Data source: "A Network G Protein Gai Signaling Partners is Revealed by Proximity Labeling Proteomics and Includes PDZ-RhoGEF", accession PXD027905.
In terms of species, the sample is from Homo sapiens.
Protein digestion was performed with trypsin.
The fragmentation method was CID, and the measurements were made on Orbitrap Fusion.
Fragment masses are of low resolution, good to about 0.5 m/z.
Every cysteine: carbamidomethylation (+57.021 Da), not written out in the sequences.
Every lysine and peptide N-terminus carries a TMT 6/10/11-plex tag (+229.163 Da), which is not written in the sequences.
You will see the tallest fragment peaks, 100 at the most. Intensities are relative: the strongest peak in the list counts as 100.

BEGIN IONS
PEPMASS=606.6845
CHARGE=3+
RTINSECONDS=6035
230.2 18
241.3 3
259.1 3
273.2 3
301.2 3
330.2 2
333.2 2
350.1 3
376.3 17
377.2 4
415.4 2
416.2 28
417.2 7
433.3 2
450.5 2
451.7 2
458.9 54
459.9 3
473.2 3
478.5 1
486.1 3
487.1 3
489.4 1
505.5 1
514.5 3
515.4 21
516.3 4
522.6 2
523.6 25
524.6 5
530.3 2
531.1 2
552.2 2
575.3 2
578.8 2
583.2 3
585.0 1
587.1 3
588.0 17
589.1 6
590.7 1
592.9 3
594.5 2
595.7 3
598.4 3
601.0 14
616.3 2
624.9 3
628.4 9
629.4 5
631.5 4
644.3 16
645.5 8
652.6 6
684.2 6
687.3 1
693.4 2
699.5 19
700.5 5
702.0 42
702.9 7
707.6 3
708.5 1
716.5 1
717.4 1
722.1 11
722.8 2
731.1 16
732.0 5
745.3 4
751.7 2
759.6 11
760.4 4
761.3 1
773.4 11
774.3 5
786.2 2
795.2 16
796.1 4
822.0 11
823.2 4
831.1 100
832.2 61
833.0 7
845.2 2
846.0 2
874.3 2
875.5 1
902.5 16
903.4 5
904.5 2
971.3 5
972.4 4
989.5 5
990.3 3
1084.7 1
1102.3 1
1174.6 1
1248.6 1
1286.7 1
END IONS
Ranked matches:
#1 ADVEEESLALRK (secure)
Precursor mass error: +0.9 ppm
Intensity explained: 47%
Bonds covered: 9 of 11
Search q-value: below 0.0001
Protein match: Proliferation marker protein Ki-67 (MKI67, P46013)
Protein's organism: Homo sapiens
Stretches of unproven order: L8-L10
Annotation:
* 273.2 = a1
* 301.2 = b1
* 376.3 = y1
* 377.2 = y1 13C
* 416.2 = b2
* 417.2 = b2 13C
* 458.9 = y6(2+)
* 515.4 = b3 or y2-17
* 523.6 = y7(2+)
* 588.0 = y8(2+)
* 601.0 = parent-18(3+)
* 628.4 = y3-17
* 629.4 = y3-17 13C
* 644.3 = b4
* 652.6 = y9(2+)
* 699.5 = y4-17
* 700.5 = y4-17 13C
* 702.0 = y10(2+)
* 722.1 = b11(2+)
* 759.6 = y11(2+)
* 773.4 = b5
* 774.3 = b5 13C
* 902.5 = b6
* 903.4 = b6 13C
* 989.5 = b7
* 990.3 = b7 13C
* 1286.7 = b10